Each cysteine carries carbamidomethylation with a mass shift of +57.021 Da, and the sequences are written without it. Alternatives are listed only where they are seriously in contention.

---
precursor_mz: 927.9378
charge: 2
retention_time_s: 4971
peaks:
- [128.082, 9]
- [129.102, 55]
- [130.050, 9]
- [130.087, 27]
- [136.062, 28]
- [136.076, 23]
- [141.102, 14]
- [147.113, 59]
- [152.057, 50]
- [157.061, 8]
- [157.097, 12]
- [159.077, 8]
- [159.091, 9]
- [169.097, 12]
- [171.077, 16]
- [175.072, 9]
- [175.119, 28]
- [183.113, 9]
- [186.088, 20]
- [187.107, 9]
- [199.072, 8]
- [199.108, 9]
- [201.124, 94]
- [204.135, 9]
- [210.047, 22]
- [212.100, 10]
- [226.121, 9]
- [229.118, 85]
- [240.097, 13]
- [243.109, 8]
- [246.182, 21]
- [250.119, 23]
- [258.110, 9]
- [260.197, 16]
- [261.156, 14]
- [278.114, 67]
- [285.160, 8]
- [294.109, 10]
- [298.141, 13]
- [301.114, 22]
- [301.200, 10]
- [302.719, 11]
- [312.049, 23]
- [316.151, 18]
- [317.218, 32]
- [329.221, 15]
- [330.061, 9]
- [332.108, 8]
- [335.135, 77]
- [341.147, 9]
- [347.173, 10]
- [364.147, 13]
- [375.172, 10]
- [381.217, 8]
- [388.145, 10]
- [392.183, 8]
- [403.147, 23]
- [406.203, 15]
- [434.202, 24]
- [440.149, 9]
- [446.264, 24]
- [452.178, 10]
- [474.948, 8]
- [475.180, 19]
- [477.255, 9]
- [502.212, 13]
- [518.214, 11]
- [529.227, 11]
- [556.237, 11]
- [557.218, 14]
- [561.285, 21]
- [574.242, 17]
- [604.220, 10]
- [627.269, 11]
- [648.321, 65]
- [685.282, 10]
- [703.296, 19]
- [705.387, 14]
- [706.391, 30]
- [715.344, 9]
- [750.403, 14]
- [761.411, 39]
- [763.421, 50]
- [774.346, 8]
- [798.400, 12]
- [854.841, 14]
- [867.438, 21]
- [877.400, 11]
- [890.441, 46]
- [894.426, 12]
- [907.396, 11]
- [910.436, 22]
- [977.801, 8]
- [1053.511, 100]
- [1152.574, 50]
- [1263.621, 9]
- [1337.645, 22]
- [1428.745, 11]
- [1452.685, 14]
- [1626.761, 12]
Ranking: {"VESSDGQVYEISDEAVK": "secure"}
Molecular formula: C78H123N19O33
Calculated mass: 1853.8531 Da
Precursor error: +4.3 ppm
Bond coverage: 14 of 16
From protein: Skp1-related protein (skr-7, G5EDY3)
Residues: 25-41
Organism: Caenorhabditis elegans
Assignments:
- y1-H2O, 129.102
- y1-NH3, 130.087
- immonium Y, 136.076
- y1, 147.113
- int(SS-H2O), 157.061
- int(SS), 175.072
- int(GQ), 186.088
- a2, 201.124
- b2, 229.118
- y2, 246.182
- b3-H2O, 298.141
- int(DGQ), 301.114
- b3, 316.151
- y3, 317.218
- int(SDE), 332.108
- int(SDGQ), 388.145
- int(VYE), 392.183
- int(SDEA), 403.147
- y4, 446.264
- b5, 518.214
- b6-H2O, 557.218
- y5, 561.285
- y6, 648.321
- b7-H2O, 685.282
- b7, 703.296
- y7, 761.411
- y8, 890.441
- y9, 1053.511
- y10, 1152.574
- y11-NH3, 1263.621
- y12, 1337.645
- y13, 1452.685
- y15, 1626.761

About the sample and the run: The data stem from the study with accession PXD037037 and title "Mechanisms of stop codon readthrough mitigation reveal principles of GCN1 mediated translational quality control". The study's record names Caenorhabditis elegans and Homo sapiens. Cleavage enzyme: trypsin. Peptides were fragmented with HCD and the spectra were recorded on Q Exactive HF.